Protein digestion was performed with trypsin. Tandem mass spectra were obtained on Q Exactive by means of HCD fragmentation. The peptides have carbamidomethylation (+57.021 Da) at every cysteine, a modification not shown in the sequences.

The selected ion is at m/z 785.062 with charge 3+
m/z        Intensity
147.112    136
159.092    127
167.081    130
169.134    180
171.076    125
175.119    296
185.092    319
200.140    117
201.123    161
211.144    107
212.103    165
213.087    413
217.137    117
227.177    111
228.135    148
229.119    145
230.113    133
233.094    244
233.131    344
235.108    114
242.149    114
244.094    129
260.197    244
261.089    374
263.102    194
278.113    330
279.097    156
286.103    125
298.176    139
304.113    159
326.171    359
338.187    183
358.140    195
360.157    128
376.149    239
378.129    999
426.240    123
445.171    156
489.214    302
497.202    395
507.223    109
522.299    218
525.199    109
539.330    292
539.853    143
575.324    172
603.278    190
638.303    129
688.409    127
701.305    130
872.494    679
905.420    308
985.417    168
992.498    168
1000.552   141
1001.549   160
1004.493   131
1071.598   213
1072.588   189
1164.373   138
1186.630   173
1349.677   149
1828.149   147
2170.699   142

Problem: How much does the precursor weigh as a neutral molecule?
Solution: Neutral mass = 3 × (m/z − 1.00728) = 2352.164 Da.

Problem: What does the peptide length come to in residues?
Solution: Residue count: 21.

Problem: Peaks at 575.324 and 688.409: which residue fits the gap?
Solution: The gap is 113.085, which matches leucine or isoleucine (L/I), residue mass 113.084.

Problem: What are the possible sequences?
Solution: YPDLISTDVYDAQSPLNTGKR (0.99)

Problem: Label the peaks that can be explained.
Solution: 872.494 [y8] | 326.171 [int(PDL)] | 233.131 [a2] | 905.420 [b8] | 175.119 [y1] | 376.149 [b3] | 1071.598 [y10] | 358.140 [b3-H2O] | 575.324 [y5] | 1001.549 [y9 iso1] | 304.113 [int(STD)] | 1349.677 [y12] | 1000.552 [y9] | 298.176 [int(SPL)] | 1004.493 [b9] | 688.409 [y6] | 286.103 [int(STD-H2O)]

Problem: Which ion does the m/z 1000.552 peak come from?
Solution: What appears at m/z 1000.552 is y9, namely the last 9 residues (QSPLNTGKR), charge 1+.